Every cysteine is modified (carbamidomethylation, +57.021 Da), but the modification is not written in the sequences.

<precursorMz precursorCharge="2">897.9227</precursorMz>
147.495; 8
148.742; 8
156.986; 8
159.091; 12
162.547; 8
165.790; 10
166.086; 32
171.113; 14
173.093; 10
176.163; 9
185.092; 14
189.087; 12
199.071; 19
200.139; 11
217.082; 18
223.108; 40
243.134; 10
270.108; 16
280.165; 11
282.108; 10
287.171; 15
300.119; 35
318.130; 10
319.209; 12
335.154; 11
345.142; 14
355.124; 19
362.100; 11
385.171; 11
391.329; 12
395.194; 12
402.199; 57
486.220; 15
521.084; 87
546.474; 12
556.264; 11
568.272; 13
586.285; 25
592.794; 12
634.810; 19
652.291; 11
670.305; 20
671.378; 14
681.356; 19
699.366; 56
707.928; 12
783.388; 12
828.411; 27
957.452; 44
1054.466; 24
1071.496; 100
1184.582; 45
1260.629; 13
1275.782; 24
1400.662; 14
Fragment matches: 166.086 [y(1)], 223.108 [y(2)], 395.194 [y(4)], 200.139 [b(2)], 287.171 [b(3)], 402.199 [b(4)], 586.285 [b(6)], 699.366 [b(7)], 828.411 [b(8)], 957.452 [b(9)], 1071.496 [b(10)], 1184.582 [b(11)], 592.794 [b(11)++], 1400.662 [b(13)], 385.171 [b(4)-NH3], 568.272 [b(6)-H2O], 681.356 [b(7)-H2O], 1054.466 [b(10)-NH3], 634.810 [b(12)-NH3++], 671.378 [a(7)], 173.093 [internal TA], 185.092 [internal PS], 189.087 [internal TD-CO], 199.071 [internal TD-H2O], 217.082 [internal TD], 243.134 [internal IE], 282.108 [internal SDP-H2O], 300.119 [internal SDP], 318.130 [internal TDT], 345.142 [internal DTAG], 486.220 [internal IEEN], 556.264 [internal PSIEE], 670.305 [internal PSIEEN]
Candidate sequences:
- KASDPSIEENLTDTAGF	confident, 99%
Modified residues: none; Backbone bonds with an ion: 12 of 16; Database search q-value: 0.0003; From protein: [acyl-carrier-protein] S-malonyltransferase (mcat-1, Q8ITY6); Residues: 167-183; Precursor neutral mass: 1793.831 Da; Stretches of unproven order: K1-A2, P5-S6, T12-D13, T14-A15

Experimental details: This sample is of Caenorhabditis elegans origin. Recorded for this sample: strain: syp-4::ha(ie29); gfp::cosa-1(meIs8); genotype: HA-tagged SYP-4, GFP-tagged COSA-1; material: meiotic nuclei from germline; time: young adult (48 hours after L1); medium: peptone-enriched nematode growth medium with E. coli OP50; treatment: bait: anti-HA antibody (SYP-4::HA); extract: anti-HA immunoprecipitation, in-gel digestion. The digest was prepared with chymotrypsin.